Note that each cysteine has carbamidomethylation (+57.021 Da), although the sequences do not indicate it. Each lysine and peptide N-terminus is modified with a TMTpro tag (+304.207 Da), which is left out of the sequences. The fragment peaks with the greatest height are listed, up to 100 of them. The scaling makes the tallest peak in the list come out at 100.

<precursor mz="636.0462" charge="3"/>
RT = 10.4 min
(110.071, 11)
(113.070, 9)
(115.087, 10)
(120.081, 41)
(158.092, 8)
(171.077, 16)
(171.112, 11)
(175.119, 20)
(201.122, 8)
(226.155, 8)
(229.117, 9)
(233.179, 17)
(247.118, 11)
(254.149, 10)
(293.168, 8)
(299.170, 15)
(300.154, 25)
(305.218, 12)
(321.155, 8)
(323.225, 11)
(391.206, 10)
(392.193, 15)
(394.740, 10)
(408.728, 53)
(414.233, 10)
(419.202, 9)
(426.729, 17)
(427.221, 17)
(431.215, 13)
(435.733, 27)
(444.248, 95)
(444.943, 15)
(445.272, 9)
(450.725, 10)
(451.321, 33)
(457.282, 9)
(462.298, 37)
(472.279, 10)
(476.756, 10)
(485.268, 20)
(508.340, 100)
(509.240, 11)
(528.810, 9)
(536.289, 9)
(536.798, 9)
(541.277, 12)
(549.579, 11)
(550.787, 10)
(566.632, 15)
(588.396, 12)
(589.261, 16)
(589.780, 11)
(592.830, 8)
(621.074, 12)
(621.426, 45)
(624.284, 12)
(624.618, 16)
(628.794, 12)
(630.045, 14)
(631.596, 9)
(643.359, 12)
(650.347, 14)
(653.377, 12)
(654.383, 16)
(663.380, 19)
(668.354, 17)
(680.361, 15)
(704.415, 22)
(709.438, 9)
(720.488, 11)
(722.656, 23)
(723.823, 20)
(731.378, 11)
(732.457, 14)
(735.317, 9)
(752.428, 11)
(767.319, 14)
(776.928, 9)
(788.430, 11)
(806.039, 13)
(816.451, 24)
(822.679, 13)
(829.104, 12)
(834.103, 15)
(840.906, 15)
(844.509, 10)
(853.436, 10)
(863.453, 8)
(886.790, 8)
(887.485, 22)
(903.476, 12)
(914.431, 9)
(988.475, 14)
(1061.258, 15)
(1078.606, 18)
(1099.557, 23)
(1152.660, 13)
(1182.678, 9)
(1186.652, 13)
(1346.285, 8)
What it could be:
#1 R(+0.98)PEQAVEAVLGK (0.90)
Modified residues: citrullination on R1 | Formula: C72[13C]14H146N18[15N]4O25 | Intensity explained: 34% | Bonds covered: 7 of 11 | Protein match: Lethal(2) giant larvae protein homolog 1 (LLGL1, Q15334) | Species: Homo sapiens | Order not shown by the fragments: P2-Q4, V6-A8
Explained peaks: 299.170: int QAV, 300.154: int AVE, 408.728: b4^2, 435.733: b5-NH3^2, 444.248: b5^2, 451.321: y1, 462.298: b1, 485.268: b6-NH3^2, 508.340: y2, 621.426: y3, 630.045: parent-H2O^3, 643.359: b9^2, 720.488: y4, 816.451: b4, 887.485: b5, 1186.652: b8

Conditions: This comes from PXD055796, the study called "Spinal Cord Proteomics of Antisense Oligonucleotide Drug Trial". Derived from Homo sapiens. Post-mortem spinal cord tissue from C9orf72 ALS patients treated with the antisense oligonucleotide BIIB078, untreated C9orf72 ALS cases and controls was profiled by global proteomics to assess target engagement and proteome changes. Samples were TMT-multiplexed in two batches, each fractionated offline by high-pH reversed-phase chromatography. Sample details: run type: fraction series; material: spinal cord tissue; extract: high-pH reversed-phase peptide fraction; fraction: 86. Protease used: trypsin. Spectra from Orbitrap Astral, fragmentation method HCD.